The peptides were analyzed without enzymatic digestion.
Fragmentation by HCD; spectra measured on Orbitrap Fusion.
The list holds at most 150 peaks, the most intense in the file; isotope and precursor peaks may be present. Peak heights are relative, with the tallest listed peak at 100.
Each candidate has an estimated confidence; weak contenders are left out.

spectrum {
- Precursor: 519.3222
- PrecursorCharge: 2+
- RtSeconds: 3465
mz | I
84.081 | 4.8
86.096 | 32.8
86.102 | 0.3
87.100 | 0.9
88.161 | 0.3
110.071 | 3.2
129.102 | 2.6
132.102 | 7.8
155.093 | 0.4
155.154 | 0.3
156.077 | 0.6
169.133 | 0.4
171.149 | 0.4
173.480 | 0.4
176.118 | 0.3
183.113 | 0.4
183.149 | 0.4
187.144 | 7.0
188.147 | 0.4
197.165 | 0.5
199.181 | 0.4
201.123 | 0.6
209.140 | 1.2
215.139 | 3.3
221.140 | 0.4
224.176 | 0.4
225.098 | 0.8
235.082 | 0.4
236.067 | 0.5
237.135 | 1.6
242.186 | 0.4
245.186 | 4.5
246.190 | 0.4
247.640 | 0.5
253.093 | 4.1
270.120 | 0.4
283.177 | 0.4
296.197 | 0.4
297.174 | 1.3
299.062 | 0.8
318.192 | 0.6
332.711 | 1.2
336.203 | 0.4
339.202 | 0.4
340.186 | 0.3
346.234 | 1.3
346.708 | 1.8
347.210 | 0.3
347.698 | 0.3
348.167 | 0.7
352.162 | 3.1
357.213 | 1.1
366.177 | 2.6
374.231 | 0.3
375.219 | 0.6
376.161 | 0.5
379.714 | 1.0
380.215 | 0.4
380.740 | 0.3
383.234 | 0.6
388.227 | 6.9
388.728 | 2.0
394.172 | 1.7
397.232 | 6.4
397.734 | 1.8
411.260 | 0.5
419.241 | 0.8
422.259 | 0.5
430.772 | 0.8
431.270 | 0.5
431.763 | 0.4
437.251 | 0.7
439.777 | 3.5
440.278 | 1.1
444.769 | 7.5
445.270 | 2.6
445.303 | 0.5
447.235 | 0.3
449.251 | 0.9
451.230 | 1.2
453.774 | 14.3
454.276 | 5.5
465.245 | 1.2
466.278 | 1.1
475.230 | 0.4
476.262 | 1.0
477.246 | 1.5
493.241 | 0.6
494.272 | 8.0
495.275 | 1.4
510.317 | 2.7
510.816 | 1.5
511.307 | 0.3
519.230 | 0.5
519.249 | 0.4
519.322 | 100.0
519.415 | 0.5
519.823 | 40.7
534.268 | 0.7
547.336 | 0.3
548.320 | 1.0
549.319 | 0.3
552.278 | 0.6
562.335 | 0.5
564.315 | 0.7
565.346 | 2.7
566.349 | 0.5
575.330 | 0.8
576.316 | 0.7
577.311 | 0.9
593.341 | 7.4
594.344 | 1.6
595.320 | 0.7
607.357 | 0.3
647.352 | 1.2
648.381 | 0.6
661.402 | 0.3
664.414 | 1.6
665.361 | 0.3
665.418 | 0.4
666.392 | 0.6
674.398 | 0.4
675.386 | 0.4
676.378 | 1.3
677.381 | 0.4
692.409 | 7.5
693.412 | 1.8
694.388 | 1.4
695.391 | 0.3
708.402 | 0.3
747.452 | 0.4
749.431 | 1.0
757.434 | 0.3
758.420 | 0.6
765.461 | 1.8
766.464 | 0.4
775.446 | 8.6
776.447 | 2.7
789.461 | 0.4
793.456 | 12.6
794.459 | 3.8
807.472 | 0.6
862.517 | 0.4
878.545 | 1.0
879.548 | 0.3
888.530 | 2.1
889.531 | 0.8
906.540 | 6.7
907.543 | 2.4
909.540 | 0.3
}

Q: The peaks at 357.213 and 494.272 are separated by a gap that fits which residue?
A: Subtraction gives 137.059, which matches the residue mass of histidine (H) (137.059).

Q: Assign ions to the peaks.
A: y1 (132.10); y2 (245.19); y3 (346.23); y4 (445.30); y8 (909.54); b2 (242.19); b3 (357.21); b4 (494.27); b4(2+) (247.64); b5 (593.34); b5(2+) (297.17); b6 (692.41); b6(2+) (346.71); b7 (793.46); b7(2+) (397.23); b8 (906.54); b8(2+) (453.77); b2-H2O (224.18); b3-H2O (339.20); b3-NH3 (340.19); b4-H2O (476.26); b4-NH3 (477.25); b5-H2O (575.33); b5-NH3 (576.32); b6-H2O (674.40); b6-NH3 (675.39); b7-H2O (775.45); b7-H2O(2+) (388.23); b8-H2O (888.53); b8-H2O(2+) (444.77); a4 (466.28); a5 (565.35); a6 (664.41); a7 (765.46); a8 (878.55); precursor-H2O(2+) (510.32); precursor(2+) (519.32); int. VT-H2O (183.11); int. TI-CO (187.14); int. VT (201.12); int. HV-CO (209.14); int. TI (215.14); int. DH-CO (225.10); int. HV (237.14); int. DH (253.09); int. HVV (336.20); int. DHV (352.16); int. LDH (366.18); int. HVVT (437.25); int. DHVV (451.23); int. LDHV (465.25); imm(K-NH3) (84.08); imm(L/I) (86.10); imm(H) (110.07); imm(L/I) isotope (87.10); int. TI-CO isotope (188.15); y2 isotope (246.19); b6(2+) isotope (347.21); b7-H2O(2+) isotope (388.73); b7(2+) isotope (397.73); b8-H2O(2+) isotope (445.27); b8(2+) isotope (454.28); b4 isotope (495.28); precursor-H2O(2+) isotope (510.82); precursor(2+) isotope (519.82); a5 isotope (566.35); b5 isotope (594.34); a6 isotope (665.42); b6 isotope (693.41); a7 isotope (766.46); b7-H2O isotope (776.45); b7 isotope (794.46); a8 isotope (879.55); b8-H2O isotope (889.53); b8 isotope (907.54)

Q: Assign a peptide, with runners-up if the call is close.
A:
1. KLDHVVTII (99%)

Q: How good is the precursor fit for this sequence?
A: Calculated m/z: 519.3213; error: +1.7 ppm.

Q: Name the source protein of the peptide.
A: Protein arginine N-methyltransferase 1 (PRMT1, Q99873), residues 134 to 142.